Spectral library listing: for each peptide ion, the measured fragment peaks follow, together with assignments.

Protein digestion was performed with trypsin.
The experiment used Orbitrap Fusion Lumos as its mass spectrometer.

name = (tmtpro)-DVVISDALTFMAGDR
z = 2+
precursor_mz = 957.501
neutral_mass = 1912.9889
No.	MZ	rel. int. %	Annotation
1	119.41	6
2	175.12	30	y1
3	211.02	6
4	226.81	26
5	226.83	87
6	233.18	6
7	243.41	7
8	338.72	6
9	420.24	51	b1
10	447.92	7
11	491.31	12	a2
12	502.78	11
13	513.68	6
14	519.31	28	b2
15	600.84	12
16	618.38	33	b3
17	731.46	16	b4
18	745.48	8
19	818.49	8	b5
20	902.31	7
21	933.52	26	b6
22	948.49	11	prec-18^2
23	981.48	74	y9
24	1004.55	10	b7
25	1036.55	7
26	1117.64	11	b8
27	1156.10	7
28	1183.54	25	y11
29	1296.62	21	y12
30	1395.69	31	y13
31	1494.76	31	y14
32	1527.96	7
33	1682.81	7
34	1735.84	10
35	1736.82	11
36	1739.87	7	b14
37	1752.86	42
38	1753.86	100
39	1757.86	21
40	1781.81	8
Match confidence: near certain, 99%